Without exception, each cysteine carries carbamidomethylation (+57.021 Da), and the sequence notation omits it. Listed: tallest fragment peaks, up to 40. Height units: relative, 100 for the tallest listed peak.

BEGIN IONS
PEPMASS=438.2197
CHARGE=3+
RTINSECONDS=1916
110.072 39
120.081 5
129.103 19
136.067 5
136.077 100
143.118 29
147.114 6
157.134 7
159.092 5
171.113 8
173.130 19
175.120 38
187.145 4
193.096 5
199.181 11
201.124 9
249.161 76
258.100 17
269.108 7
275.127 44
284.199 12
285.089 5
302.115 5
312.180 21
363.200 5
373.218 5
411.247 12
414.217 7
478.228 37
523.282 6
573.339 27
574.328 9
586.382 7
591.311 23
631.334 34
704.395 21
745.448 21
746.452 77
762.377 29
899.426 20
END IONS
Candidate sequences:
1) YIHHMGYVHR [99%]
Modified residues: none; Molecular formula: C60H85N19O13S; Theoretical neutral mass: 1311.6295 Da; Bond coverage: 6 of 9; Neutral mass: 1311.637 Da
Ion assignments: immonium Y 136.077; a2 249.161; internal HH 275.127; immonium H 110.072; y1 175.120; y5 631.334; y6 762.377; y2 312.180; y7 899.426; y3 411.247; b3 414.217; internal HM 269.108

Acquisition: The sample derives from Homo sapiens. Fragmentation used: HCD.